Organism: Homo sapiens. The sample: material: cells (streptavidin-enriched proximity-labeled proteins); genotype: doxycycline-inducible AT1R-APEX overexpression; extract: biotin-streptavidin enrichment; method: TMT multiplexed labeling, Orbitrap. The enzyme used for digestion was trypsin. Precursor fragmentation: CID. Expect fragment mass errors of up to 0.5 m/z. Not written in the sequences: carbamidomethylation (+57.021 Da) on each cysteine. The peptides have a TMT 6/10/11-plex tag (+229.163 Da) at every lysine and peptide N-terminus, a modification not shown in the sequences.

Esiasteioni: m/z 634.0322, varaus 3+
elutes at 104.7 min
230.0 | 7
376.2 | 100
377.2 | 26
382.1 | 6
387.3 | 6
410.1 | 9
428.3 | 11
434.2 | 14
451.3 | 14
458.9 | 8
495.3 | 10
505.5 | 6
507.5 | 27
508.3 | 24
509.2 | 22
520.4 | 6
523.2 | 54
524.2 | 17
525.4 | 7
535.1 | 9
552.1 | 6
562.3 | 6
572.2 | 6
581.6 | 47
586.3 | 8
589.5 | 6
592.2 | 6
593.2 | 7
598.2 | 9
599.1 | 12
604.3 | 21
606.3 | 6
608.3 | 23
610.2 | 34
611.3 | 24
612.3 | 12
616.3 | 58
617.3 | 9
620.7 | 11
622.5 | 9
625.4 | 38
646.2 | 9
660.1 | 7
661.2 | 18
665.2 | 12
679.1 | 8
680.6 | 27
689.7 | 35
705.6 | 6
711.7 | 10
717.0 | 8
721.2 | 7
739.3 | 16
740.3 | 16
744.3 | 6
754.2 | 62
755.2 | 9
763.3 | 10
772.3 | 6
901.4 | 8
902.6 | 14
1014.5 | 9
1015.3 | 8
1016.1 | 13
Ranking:
#1 TQSLIELFESFK [0.99]
Mods: only the fixed ones
Calculated monoisotopic mass: 1899.0759 Da
Precursor mass error: -0.6 ppm
Share of listed intensity explained: 38%
Cleavages seen: 7 of 11
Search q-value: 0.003
Observed mass: 1899.075 Da
Specificity: one end was not made by the enzyme
Peak labels:
230.0 | 7 unassigned
376.2 | 100 y1
377.2 | 26 y1 13C
382.1 | 6 unassigned
387.3 | 6 unassigned
410.1 | 9 unassigned
428.3 | 11 unassigned
434.2 | 14 unassigned
451.3 | 14 b6^2
458.9 | 8 unassigned
495.3 | 10 unassigned
505.5 | 6 unassigned
507.5 | 27 unassigned
508.3 | 24 unassigned
509.2 | 22 unassigned
520.4 | 6 unassigned
523.2 | 54 y2
524.2 | 17 y2 13C
525.4 | 7 unassigned
535.1 | 9 unassigned
552.1 | 6 unassigned
562.3 | 6 unassigned
572.2 | 6 b8-H2O^2
581.6 | 47 b8^2
586.3 | 8 unassigned
589.5 | 6 unassigned
592.2 | 6 y3-H2O
593.2 | 7 y3-NH3
598.2 | 9 unassigned
599.1 | 12 unassigned
604.3 | 21 unassigned
606.3 | 6 unassigned
608.3 | 23 unassigned
610.2 | 34 y3
611.3 | 24 unassigned
612.3 | 12 unassigned
616.3 | 58 unassigned
617.3 | 9 unassigned
620.7 | 11 unassigned
622.5 | 9 unassigned
625.4 | 38 unassigned
646.2 | 9 b9^2
660.1 | 7 unassigned
661.2 | 18 unassigned
665.2 | 12 unassigned
679.1 | 8 unassigned
680.6 | 27 unassigned
689.7 | 35 b10^2
705.6 | 6 unassigned
711.7 | 10 unassigned
717.0 | 8 unassigned
721.2 | 7 unassigned
739.3 | 16 y4
740.3 | 16 unassigned
744.3 | 6 unassigned
754.2 | 62 unassigned
755.2 | 9 unassigned
763.3 | 10 b11^2
772.3 | 6 b5
901.4 | 8 b6
902.6 | 14 unassigned
1014.5 | 9 b7
1015.3 | 8 unassigned
1016.1 | 13 unassigned